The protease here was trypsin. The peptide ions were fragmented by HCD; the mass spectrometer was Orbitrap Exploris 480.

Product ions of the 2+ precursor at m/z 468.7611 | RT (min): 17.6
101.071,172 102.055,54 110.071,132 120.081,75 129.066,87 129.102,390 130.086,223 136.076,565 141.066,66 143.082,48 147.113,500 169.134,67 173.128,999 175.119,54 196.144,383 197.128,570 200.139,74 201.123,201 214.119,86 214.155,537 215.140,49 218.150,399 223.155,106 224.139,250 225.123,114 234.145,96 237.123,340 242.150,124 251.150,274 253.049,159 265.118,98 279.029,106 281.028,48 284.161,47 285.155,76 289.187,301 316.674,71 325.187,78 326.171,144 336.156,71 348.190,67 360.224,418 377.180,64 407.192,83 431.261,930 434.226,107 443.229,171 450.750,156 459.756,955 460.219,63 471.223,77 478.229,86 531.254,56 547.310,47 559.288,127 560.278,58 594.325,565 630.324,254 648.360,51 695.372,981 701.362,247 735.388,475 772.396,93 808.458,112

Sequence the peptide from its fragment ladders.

The uncharged mass of the precursor at m/z 468.7611 (2+) is 935.508 Da.

Series: y; read from: C-terminus; start: water plus a proton (19.018):
y1 147.113: +128.095 = K
y2 218.150: +71.037 = A
y3 289.187: +71.037 = A
y4 360.224: +71.037 = A
y5 431.261: +71.037 = A
y6 594.325: +163.064 = Y
y7 695.372: +101.047 = T
y8 808.458: +113.086 = L/I
Mass difference, last y ion to MH+: 128.06 = Q

The matched peptide reads QLTYAAAAK and has a calculated mass of 935.508 Da. Caveat: nothing in these steps tells L from I.

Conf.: near certain
Annotated peaks:
a1	101.07
y1-H2O	129.10
y1-NH3	130.09
imm(Y)	136.08
int AA	143.08
y1	147.11
int LT-H2O	197.13
y2-H2O	200.14
y2-NH3	201.12
int AAA	214.12
a2	214.16
int LT	215.14
y2	218.15
b2-H2O	224.14
b2-NH3	225.12
int TY-CO	237.12
b2	242.15
int TY	265.12
int AAAA	285.16
y3	289.19
b3-H2O	325.19
b3-NH3	326.17
int TYA	336.16
y7^2	348.19
y4	360.22
int YAAA	377.18
int TYAA	407.19
y5	431.26
parent-H2O^2	459.76
b5-H2O	559.29
y6	594.33
b6-H2O	630.32
y7	695.37
b7-H2O	701.36
b8-H2O	772.40
y8	808.46